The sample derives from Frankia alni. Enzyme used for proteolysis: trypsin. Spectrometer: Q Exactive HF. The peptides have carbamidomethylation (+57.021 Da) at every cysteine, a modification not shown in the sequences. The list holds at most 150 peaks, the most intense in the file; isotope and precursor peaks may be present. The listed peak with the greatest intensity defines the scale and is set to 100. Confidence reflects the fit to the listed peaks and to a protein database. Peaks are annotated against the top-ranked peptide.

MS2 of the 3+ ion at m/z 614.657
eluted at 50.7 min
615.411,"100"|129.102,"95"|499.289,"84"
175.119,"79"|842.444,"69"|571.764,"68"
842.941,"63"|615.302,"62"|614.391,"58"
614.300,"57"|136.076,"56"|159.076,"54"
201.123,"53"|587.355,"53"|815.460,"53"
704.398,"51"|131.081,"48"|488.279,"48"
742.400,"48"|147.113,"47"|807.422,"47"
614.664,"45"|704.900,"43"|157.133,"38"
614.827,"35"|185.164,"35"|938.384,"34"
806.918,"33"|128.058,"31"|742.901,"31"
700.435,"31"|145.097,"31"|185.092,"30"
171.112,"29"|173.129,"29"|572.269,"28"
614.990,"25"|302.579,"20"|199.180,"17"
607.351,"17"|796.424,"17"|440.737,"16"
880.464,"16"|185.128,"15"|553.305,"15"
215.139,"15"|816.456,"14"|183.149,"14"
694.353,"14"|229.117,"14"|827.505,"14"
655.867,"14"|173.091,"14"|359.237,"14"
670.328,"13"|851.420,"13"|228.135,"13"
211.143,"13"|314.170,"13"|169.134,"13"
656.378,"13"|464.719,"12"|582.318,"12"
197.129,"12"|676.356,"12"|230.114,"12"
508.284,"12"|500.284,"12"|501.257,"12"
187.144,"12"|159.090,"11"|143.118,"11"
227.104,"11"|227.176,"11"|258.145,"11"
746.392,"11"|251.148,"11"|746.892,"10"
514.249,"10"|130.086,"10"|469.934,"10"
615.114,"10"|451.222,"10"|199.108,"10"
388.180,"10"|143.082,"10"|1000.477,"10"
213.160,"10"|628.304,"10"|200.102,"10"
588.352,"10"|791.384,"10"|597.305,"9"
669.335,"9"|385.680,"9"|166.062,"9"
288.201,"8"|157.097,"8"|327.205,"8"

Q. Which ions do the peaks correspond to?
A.
175.119  y(1)
842.444  y(14) 2+
571.764  b(10) 2+
842.941  y(14) 2+ isotope
159.076  b(2)
587.355  y(5)
815.460  y(7)
131.081  a(2)
488.279  y(4)
742.400  y(12) 2+
807.422  y(13) 2+ isotope
806.918  y(13) 2+
742.901  y(12) 2+ isotope
700.435  y(6)
572.269  b(10) 2+ isotope
359.237  y(3)
314.170  EAL internal
464.719  b(8) 2+
230.114  b(3)
514.249  b(9) 2+
628.304  b(11) 2+
669.335  b(12)-NH3 2+
288.201  y(2)

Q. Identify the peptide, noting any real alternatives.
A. SAAEHREFVDLVEALR (prob. 99%)

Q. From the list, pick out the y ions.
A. y1, y2, y3, y4, y5, y6, y7, y12, y13 and y14.

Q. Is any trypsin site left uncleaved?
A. 1 (after R6).